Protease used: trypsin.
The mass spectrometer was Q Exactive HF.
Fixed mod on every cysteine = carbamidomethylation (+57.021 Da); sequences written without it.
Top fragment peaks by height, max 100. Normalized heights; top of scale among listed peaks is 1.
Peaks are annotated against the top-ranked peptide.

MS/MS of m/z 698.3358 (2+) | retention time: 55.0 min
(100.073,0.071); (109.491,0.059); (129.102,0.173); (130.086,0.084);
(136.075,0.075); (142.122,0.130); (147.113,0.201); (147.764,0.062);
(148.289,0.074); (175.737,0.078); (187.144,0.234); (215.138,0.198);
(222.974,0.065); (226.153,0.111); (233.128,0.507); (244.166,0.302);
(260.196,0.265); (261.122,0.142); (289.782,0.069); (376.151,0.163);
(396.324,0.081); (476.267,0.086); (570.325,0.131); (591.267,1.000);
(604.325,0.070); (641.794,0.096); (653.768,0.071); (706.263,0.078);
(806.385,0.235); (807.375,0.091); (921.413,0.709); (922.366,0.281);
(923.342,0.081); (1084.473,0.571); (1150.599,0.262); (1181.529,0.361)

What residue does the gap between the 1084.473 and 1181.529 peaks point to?
A difference of 97.056 is observed; it matches proline (P), residue mass 97.053.

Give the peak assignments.
147.113 (y1+), 260.196 (y2+), 476.267 (y4+), 604.325 (y5+), 806.385 (y7+), 921.413 (y8+), 1084.473 (y9+), 1181.529 (y10+), 591.267 (y10++), 641.794 (y11++), 215.138 (b2+), 129.102 (y1-H2O+), 130.086 (y1-NH3+), 187.144 (a2+), 233.128 (internal PY-CO), 261.122 (internal PY), 376.151 (internal PYD), 706.263 (internal PYDSDQ), 136.075 (Imm-Y)

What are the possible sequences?
ITPYDSDQTDIK
Probability: 0.99
Next best: n/a

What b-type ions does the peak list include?
b2.

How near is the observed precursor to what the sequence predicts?
Theoretical m/z 698.3355; mass error +0.4 ppm.